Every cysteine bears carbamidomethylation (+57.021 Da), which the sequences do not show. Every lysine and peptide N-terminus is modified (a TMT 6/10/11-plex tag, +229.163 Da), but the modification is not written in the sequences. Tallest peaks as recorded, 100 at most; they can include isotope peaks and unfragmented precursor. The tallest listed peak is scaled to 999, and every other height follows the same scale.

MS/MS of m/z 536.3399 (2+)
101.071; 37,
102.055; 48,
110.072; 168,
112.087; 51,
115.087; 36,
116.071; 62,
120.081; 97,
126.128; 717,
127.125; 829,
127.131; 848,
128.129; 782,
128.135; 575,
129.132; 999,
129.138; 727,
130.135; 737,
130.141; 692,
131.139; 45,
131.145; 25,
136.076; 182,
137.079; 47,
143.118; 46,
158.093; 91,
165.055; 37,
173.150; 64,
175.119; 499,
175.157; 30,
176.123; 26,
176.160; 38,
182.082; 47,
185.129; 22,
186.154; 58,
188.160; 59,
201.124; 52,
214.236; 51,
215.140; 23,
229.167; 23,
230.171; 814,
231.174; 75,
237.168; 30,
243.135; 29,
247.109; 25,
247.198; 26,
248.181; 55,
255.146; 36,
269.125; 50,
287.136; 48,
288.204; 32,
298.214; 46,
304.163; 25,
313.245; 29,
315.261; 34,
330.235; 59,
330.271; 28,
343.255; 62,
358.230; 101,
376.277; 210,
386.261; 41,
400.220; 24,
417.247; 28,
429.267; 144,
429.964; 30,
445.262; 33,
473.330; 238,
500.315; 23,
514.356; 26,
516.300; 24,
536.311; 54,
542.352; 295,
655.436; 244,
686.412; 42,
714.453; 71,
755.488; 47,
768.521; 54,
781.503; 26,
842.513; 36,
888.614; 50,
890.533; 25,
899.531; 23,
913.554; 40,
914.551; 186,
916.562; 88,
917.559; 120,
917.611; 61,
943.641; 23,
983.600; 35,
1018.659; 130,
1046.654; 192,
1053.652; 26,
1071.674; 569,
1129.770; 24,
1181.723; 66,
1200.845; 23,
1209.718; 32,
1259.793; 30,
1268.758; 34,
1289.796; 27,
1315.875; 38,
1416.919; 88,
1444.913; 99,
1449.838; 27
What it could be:
1) QALLIER (98%)
Calculated monoisotopic mass: 1070.6651 Da
Precursor mass error: +0.2 ppm
Source protein: Acidic fibroblast growth factor intracellular-binding protein (FIBP, O43427)
Protein positions: 89-95
Species: Homo sapiens
Precursor neutral mass: 1070.665 Da
Ions assigned:
- 175.119: y(1)
- 304.163: y(2)
- 417.247: y(3)
- 714.453: y(6)
- 358.230: b(1)
- 429.267: b(2)
- 542.352: b(3)
- 655.436: b(4)
- 768.521: b(5)
- 158.093: y(1)-NH3
- 287.136: y(2)-NH3
- 400.220: y(3)-NH3
- 330.235: a(1)
- 514.356: a(3)
- 1071.674: prec
- 298.214: ALL internal
- 101.071: immonium Q
- 102.055: immonium E
- 112.087: immonium R-NH3
- 230.171: whole tag
- 126.128: reporter
- 127.125: reporter
- 127.131: reporter
- 128.129: reporter
- 128.135: reporter
- 129.132: reporter
- 129.138: reporter
- 130.135: reporter
- 130.141: reporter
- 131.139: reporter
- 131.145: reporter
- 176.123: y(1) iso1
- 231.174: whole tag iso1

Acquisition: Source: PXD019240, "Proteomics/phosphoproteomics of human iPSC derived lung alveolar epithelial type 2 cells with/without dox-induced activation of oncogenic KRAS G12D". Source species: Homo sapiens. Sample conditions: strain: iPSC line with NKX2-1 GFP and SFTPC tdTomato reporters; material: iPSC-derived alveolar epithelial type 2 cells; genotype: doxycycline-inducible KRAS G12D in AAVS1; extract: whole proteome; tmt mix: doxycycline vs vehicle. Protein cleavage by trypsin. Instrument: Q Exactive HF-X. The peak lists were processed by MaxQuant, which moves fragments of known charge to their 1+ m/z.